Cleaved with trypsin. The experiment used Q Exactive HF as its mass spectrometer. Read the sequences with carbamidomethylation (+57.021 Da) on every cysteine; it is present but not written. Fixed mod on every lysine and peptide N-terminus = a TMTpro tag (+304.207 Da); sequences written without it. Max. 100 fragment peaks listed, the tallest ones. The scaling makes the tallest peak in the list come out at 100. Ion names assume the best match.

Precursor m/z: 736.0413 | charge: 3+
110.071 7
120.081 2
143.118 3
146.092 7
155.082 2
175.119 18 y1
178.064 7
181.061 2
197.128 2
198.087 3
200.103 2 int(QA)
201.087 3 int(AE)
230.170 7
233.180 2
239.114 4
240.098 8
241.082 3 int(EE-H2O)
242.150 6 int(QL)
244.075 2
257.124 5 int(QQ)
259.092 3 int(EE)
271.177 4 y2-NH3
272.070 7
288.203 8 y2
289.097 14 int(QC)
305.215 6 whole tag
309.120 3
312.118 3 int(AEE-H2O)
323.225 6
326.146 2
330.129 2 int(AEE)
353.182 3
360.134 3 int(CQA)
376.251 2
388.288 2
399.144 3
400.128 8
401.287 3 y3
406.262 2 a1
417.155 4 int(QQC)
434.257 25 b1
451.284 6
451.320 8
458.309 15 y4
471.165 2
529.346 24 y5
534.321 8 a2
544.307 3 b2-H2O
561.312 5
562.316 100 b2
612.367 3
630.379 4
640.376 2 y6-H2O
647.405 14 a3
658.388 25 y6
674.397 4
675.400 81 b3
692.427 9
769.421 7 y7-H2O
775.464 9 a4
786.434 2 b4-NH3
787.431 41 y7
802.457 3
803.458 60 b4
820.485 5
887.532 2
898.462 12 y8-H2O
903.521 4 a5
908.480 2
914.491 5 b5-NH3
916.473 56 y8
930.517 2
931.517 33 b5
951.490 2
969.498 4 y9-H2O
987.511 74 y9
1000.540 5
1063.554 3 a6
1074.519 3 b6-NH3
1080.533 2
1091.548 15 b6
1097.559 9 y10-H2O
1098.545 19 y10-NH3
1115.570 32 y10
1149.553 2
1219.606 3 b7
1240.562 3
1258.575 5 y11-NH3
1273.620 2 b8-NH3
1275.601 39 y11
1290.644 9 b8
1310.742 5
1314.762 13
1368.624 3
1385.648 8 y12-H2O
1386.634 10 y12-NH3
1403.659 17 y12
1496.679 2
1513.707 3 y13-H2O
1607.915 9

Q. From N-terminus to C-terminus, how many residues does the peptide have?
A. Its length is 16 residues.

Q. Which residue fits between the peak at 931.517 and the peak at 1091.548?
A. A difference of 160.031 is observed; it matches cysteine (C) with carbamidomethylation, residue mass 160.031.

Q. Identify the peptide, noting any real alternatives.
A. EQLQQCQAEEEAGLLR
Certainty: 99%
Alternative assignments: n/a

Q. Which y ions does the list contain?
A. y1, y2, y3, y4, y5, y6, y7, y8, y9, y10, y11 and y12.

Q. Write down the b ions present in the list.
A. b1, b2, b3, b4, b5, b6, b7 and b8.

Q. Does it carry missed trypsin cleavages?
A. No missed sites.